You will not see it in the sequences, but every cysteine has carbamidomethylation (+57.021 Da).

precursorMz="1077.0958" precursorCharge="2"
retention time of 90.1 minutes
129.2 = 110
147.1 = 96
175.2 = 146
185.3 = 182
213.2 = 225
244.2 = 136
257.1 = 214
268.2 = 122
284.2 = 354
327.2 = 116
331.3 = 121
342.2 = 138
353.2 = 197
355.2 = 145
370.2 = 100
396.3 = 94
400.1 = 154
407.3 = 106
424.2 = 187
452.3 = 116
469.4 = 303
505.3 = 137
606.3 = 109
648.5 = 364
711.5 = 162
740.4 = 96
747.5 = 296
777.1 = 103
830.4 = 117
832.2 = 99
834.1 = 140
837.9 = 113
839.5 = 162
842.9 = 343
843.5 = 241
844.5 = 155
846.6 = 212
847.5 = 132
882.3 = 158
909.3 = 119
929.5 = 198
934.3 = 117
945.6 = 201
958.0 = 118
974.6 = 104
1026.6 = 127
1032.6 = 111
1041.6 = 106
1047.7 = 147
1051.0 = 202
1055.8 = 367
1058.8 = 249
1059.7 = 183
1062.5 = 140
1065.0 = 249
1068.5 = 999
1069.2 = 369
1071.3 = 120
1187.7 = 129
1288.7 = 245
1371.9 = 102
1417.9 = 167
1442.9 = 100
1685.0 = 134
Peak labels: {"y1 +R": 175.2, "y6": 648.5, "y7 +V": 747.5, "y8 +V": 846.6, "y9 +V": 945.6, "y10 +I": 1058.8, "y11 +E": 1187.7, "y12 +T": 1288.7, "y13 +E": 1417.9, "y16 +PGL": 1685.0, "y16++": 842.9, "b2 +IV": 213.2, "b3 +A": 284.2, "b4 +A": 355.2, "b5 +N": 469.4, "b5-NH3": 452.3, "b7-NH3": 606.3, "a2": 185.3, "precursor-H2O++": 1068.5, "y8 13C": 847.5, "y10 13C": 1059.7}
Peptide call: IVAANPGLETEIVVVSTVADR (0.99)
Chemical formula: C94H161N25O32
Theoretical neutral mass: 2152.1739 Da
Error: +1.4 ppm
Bond coverage: 13 of 20
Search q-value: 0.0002
Protein: Porphobilinogen deaminase (hemC, A0AAX3WET6)
Taxon: Methylorubrum extorquens
Neutral mass: 2152.177 Da
Stretches of unproven order: I1-V2, P6-L8, S16-D20

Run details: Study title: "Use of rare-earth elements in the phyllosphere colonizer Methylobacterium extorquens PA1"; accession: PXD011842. The sample analysed here came from Methylorubrum extorquens PA1. The study examines how rare-earth elements such as La3+ regulate methanol dehydrogenases and other proteins in the phyllosphere bacterium Methylobacterium extorquens PA1. Proteomes of bacteria recovered from Arabidopsis thaliana leaves (in planta) were compared with those of bacteria grown on plates, and La3+-regulated proteins were identified in defined media. The sample: strain: PA1; material: bacterial cells; setting: in planta (Arabidopsis thaliana phyllosphere). Protease used: trypsin. These are HCD spectra acquired on Orbitrap Fusion. Fragments were measured at unit resolution, so match them within 0.5 m/z.